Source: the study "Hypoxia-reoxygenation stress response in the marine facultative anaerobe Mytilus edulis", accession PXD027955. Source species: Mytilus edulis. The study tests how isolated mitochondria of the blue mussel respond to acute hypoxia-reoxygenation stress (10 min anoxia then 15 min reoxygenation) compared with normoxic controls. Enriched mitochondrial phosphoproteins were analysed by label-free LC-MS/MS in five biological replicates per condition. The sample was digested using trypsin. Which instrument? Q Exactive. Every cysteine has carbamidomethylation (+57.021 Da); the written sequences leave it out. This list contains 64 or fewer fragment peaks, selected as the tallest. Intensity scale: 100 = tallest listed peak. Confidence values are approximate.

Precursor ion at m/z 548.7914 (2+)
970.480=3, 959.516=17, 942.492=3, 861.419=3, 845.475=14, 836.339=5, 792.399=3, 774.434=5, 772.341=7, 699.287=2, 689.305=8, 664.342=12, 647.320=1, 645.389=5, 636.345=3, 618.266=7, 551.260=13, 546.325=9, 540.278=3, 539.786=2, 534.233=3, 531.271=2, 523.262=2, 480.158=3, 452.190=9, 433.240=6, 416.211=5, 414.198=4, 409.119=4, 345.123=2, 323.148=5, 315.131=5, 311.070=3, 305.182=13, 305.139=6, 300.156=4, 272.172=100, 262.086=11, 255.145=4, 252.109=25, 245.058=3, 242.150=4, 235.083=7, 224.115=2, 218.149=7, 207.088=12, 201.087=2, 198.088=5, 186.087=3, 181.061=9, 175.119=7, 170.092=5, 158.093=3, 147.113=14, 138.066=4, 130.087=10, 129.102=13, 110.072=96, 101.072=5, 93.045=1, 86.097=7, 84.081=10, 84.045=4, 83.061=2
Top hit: HNAEVLQSAK
Estimated confidence: near certain
PTMs: none; Intensity explained: 64%; Bond coverage: 9 of 9; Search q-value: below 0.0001; Source protein: AMPH (MEDL_17398, A0A8S3R7Y7); Residues: 79-88; Protein's organism: Mytilus edulis; Observed mass: 1095.568 Da
Peak labels:
84.045  Imm-E-H2O
84.081  Imm-K-NH3
86.097  Imm-L/I
101.072  Imm-Q
110.072  Imm-H
129.102  y1-H2O+
130.087  y1-NH3+
147.113  y1+
158.093  internal NA-CO
186.087  internal NA
201.087  internal AE
218.149  y2+
224.115  a2+
235.083  b2-NH3+
242.150  internal LQ
252.109  b2+
300.156  internal AEV
305.139  b3-H2O+
305.182  y3+
315.131  internal NAE
323.148  b3+
414.198  internal NAEV
416.211  y4-NH3+
433.240  y4+
452.190  b4+
523.262  a5+
534.233  b5-NH3+
539.786  precursor-H2O++
540.278  precursor-NH3++
546.325  y5+
551.260  b5+
636.345  a6+
645.389  y6+
647.320  b6-NH3+
664.342  b6+
774.434  y7+
792.399  b7+
845.475  y8+
861.419  b8-H2O+
942.492  y9-NH3+
959.516  y9+
Looks chimeric with: NM(+15.99)M(+15.99)AACDPR, 2+, precursor 549.21. Ions: y1+ 175.119, b2+ 262.086, y2+ 272.172, b3+ 409.119, b4+ 480.158, y5+ 618.266, y6+ 689.305, y7+ 836.339